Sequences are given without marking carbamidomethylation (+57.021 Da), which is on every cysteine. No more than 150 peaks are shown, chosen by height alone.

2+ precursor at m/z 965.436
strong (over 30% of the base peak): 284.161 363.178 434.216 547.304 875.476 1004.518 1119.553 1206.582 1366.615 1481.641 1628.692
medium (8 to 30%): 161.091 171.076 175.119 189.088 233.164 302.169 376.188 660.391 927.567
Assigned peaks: 284.161 is b(3)-H2O, 1481.641 is y(13), 1366.615 is y(12), 434.216 is y(4), 1206.582 is y(11), 1628.692 is y(14), 363.178 is y(3), 547.304 is y(5), 1119.553 is y(10), 1004.518 is y(9), 875.476 is y(8), 189.088 is b(2), 175.119 is y(1), 302.169 is b(3), 376.188 is internal IFD, 660.391 is y(6), 161.091 is a(2), 171.076 is b(2)-H2O
Assignment: STIFDCSDESQLLAGMR
Estimated probability: 99%
Explained intensity: 98% | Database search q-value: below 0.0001 | Precursor neutral mass: 1928.857 Da

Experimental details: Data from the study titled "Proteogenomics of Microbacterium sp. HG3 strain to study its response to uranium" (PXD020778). Origin (species): Microbacterium sp. Sample conditions: strain: HG3. Peptides were produced with trypsin as the protease. Spectra from Q Exactive HF.